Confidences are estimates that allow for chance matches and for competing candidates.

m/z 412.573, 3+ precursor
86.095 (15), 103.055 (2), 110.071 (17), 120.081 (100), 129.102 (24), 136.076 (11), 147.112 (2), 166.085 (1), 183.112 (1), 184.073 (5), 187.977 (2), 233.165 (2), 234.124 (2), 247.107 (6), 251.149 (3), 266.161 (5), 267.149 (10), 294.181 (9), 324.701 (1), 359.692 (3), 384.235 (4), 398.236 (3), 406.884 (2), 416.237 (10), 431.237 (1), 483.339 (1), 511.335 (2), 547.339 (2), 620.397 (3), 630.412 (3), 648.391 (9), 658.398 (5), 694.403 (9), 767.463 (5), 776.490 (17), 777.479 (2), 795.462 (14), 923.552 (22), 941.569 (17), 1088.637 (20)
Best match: FFIRQIHKF
Chance of being right: 98%
PTMs: none | Formula: C62H90N16O11 | Calculated mass: 1234.6975 Da | Share of listed intensity explained: 54% | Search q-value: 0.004 | Source protein: Eukaryotic translation initiation factor 3 subunit L (EIF3L, Q9Y262) | Position in protein: 542-550 | Species: Homo sapiens
Fragment ions: 120.081 (Imm-F) | 1088.637 (y8) | 941.569 (y7) | 110.071 (Imm-H) | 86.095 (Imm-L/I) | 267.149 (a2) | 294.181 (y2) | 266.161 (internal HK) | 251.149 (internal IH) | 511.335 (internal IRQI) | 166.085 (y1) | 431.237 (y3)

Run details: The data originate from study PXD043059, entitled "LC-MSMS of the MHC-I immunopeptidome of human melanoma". The biological material was derived from Homo sapiens. Sample conditions: extract: MHC class I immunoprecipitated peptides. Digestion protocol: none (no protease). The instrument in this experiment was orbitrap.